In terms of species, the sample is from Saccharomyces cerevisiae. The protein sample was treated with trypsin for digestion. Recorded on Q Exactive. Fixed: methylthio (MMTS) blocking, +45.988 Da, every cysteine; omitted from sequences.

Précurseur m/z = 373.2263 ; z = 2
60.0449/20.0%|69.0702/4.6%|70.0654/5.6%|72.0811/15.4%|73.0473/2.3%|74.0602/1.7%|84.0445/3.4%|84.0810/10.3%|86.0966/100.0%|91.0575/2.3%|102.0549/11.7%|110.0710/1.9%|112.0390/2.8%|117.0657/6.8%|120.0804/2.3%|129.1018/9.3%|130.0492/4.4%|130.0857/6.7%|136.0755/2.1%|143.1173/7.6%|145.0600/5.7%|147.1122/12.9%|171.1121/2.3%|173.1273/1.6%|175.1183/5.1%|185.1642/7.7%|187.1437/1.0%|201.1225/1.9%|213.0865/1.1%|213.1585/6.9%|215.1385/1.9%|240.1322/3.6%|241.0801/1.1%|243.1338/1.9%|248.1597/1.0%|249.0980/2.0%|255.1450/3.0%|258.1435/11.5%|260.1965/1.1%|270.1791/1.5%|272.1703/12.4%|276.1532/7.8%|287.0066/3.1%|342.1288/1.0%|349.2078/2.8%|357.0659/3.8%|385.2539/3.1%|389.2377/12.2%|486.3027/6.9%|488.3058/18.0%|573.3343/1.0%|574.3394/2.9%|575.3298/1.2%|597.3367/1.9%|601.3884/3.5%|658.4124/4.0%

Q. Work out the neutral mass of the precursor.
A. Applying (m/z − 1.00728) × 2 yields 744.438 Da.

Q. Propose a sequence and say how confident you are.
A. SGIVLEK
Estimated probability: 99%

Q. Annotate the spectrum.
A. a1 60.0449 | imm. V 72.0811 | imm. E-18 84.0445 | imm. K-17 84.0810 | imm. L/I 86.0966 | imm. E 102.0549 | a2 117.0657 | y1-18 129.1018 | y1-17 130.0857 | int. GI-28 143.1173 | b2 145.0600 | y1 147.1122 | int. GI 171.1121 | int. IV-28 185.1642 | int. IV 213.1585 | int. LE-28 215.1385 | b3-18 240.1322 | int. LE 243.1338 | b3 258.1435 | int. GIV 270.1791 | y2 276.1532 | y3 389.2377 | y4 488.3058 | y5 601.3884 | y6 658.4124